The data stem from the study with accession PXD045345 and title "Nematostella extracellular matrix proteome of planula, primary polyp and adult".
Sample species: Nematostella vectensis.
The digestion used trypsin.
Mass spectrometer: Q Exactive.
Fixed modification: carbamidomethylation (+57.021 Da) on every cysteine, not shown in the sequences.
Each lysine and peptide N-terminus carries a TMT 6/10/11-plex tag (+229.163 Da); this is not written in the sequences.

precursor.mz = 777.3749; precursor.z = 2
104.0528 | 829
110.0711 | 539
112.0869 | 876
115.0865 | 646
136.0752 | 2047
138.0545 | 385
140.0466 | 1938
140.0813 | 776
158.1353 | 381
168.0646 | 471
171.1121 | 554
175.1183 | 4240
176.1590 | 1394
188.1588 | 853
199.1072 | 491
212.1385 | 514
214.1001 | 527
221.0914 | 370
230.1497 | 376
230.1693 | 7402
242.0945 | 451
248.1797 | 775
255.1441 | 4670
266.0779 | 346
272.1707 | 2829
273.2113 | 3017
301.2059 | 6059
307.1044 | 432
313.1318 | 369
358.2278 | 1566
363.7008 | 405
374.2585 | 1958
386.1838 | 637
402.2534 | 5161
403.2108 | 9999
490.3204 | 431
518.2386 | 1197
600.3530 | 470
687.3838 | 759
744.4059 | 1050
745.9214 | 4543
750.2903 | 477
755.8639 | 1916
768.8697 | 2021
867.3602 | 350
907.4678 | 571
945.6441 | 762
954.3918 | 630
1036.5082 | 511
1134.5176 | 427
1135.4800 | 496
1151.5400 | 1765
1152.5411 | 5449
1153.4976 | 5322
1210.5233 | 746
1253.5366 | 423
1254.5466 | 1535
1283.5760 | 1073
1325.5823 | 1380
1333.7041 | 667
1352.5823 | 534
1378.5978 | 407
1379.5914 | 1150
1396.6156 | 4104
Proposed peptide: ATPTSGYEDMPR 0.99
Elemental formula: C63[13C]4H105N16[15N]O23S; Backbone bonds with an ion: 10 of 11; Organism: Nematostella vectensis; Precursor neutral mass: 1552.735 Da
Identified fragments: 175.1183 = y1+ +R, 272.1707 = y2+ +P, 403.2108 = y3+ +M, 518.2386 = y4+ +D, 867.3602 = y7+ +GYE, 954.3918 = y8+ +S, 1253.5366 = y11+ +TPT, 301.2059 = b1+ +A, 402.2534 = b2+ +T, 600.3530 = b4+ +PT, 687.3838 = b5+ +S, 744.4059 = b6+ +G, 907.4678 = b7+ +Y, 1036.5082 = b8+ +E, 1151.5400 = b9+ +D, 255.1441 = y2-NH3+, 386.1838 = y3-NH3+, 273.2113 = a1+, 374.2585 = a2+, 171.1121 = int TP-CO, 199.1072 = int TP, 221.0914 = int GY, 104.0528 = immonium M, 112.0869 = immonium R-NH3, 136.0752 = immonium Y, 230.1693 = whole tag